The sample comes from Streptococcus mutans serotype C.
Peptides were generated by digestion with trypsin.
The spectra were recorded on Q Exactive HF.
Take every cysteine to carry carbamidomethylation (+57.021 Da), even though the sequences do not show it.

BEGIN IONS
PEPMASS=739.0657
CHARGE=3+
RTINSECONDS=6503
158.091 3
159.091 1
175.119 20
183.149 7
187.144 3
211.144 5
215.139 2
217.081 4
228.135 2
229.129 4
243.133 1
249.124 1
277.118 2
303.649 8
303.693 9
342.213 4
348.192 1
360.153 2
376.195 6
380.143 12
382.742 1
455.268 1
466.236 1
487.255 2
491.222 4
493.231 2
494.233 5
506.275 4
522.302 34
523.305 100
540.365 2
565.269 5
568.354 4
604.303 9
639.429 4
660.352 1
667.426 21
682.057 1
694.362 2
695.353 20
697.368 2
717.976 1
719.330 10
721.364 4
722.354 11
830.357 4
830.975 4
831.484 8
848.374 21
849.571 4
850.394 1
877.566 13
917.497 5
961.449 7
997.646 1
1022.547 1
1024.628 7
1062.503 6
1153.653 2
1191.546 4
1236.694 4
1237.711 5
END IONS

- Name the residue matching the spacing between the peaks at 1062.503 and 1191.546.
  They sit 129.043 apart, and that matches glutamate (E) (residue mass 129.043).

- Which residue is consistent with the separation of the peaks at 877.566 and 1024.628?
  The gap equals 147.062 and corresponds to phenylalanine (F), which has a residue mass of 147.068.

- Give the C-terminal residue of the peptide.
  Residue: arginine (R).

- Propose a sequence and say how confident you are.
  * ARVQIVPLFETIEDLDNSR [99%]

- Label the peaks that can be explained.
    158.091 y1-NH3
  175.119 y1
  376.195 y3
  382.742 b7^2+
  455.268 b4
  487.255 internal-PLFE
  491.222 y4
  568.354 b5
  604.303 y5
  639.429 a6
  667.426 b6
  719.330 y6
  830.357 y7-H2O
  848.374 y7
  849.571 a8
  877.566 b8
  961.449 y8
  1024.628 b9
  1062.503 y9
  1153.653 b10
  1191.546 y10
  1236.694 b11-H2O
  1237.711 b11-NH3

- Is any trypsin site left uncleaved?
  1, C-terminal to R2.

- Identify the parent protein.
  Phosphoenolpyruvate carboxylase (ppc, Q8DV10), residues 518 to 536.

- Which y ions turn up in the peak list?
  y1, y3, y4, y5, y6, y7, y8, y9 and y10.